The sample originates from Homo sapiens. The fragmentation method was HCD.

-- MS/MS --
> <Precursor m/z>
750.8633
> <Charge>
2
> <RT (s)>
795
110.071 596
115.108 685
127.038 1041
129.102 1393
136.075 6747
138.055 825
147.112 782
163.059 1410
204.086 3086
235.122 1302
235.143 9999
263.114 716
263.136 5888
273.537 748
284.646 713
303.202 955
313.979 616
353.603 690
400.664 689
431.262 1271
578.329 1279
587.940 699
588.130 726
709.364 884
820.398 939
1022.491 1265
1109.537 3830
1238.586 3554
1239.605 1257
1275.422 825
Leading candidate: VYESGQQMFQGVK [99%]
Mods: none
Formula: C66H101N17O21S
Calculated mass: 1499.7079 Da
Matched intensity: 70%
Protein: Kallikrein-5 (KLK5, Q9Y337)
Species: Homo sapiens
Precursor neutral mass: 1499.712 Da
Peak annotations:
129.102,y1-H2O
136.075,Imm-Y
147.112,y1
235.143,a2
263.136,b2
303.202,y3
431.262,y4
578.329,y5
709.364,y6
820.398,y7-NH3
1022.491,y9
1109.537,y10
1238.586,y11